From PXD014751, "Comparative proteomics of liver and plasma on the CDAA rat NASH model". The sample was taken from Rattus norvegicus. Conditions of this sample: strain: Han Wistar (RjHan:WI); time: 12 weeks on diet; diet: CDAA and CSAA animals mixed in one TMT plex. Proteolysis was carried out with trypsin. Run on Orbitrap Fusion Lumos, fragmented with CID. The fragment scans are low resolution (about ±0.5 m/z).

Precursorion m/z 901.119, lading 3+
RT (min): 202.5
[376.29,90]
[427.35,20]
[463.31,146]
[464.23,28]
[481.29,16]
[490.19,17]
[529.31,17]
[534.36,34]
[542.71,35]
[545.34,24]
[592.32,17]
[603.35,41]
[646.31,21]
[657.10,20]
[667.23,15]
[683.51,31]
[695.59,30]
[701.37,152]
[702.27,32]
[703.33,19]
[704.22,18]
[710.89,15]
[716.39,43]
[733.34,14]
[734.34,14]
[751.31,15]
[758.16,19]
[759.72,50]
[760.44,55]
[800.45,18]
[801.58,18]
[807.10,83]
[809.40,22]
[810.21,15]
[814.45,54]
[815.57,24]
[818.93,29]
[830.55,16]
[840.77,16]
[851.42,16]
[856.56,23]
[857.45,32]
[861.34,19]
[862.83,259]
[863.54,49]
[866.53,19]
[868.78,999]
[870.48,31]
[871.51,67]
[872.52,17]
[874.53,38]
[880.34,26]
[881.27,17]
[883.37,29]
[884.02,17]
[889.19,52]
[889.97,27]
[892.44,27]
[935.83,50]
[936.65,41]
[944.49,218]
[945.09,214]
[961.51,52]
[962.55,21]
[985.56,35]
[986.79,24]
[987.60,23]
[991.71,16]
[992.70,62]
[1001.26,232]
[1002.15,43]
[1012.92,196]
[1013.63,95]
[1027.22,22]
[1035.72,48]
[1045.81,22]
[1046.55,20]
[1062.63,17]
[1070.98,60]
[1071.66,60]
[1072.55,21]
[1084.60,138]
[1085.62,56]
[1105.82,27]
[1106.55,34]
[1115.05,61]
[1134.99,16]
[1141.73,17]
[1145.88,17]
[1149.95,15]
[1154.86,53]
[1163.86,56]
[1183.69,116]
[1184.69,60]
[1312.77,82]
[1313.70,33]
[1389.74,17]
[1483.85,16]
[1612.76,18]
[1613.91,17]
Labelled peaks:
y1 +K(+229.16): 376.29
y2 +S: 463.31
y3 +A: 534.36
y4 +S(+79.97): 701.37
y5 +I: 814.45
y6 +F: 961.51
y7++ +Q: 545.34
y10++ +GNE: 695.59
y12++ +VE: 809.40
b6: 871.51
b7 +N: 985.56
b8 +V: 1084.60
b9 +V: 1183.69
b10 +E: 1312.77
b13++ +GNE: 807.10
b16++ +QFI: 1001.26
y4-H3PO4: 603.35
y5-H3PO4: 716.39
y6-H3PO4: 863.54
y10-H3PO4++: 646.31
b17-H3PO4++: 1035.72
b18-H3PO4++: 1070.98
b15++ or y6-NH3: 944.49
prec-H3PO4+++: 868.78
y2 M+1: 464.23
y4 M+1: 702.27
y5 M+1: 815.57
b6 M+1: 872.52
y6 M+1: 962.55
b8 M+1: 1085.62
b9 M+1: 1184.69
b10 M+1: 1313.70
Best candidate: (+229.16)-LGEDNINVVEGNEQFIS(+79.97)ASK(+229.16) (prob. 98%)
Elemental formula: C108[13C]8H188N27[15N]2O42P; Calculated monoisotopic mass: 2700.3413 Da; Intensity explained: 56%; Bonds covered: 12 of 19; From protein: Serine protease 1 (PRSS1, P00760); Residues: 73-92; Protein's organism: Bos taurus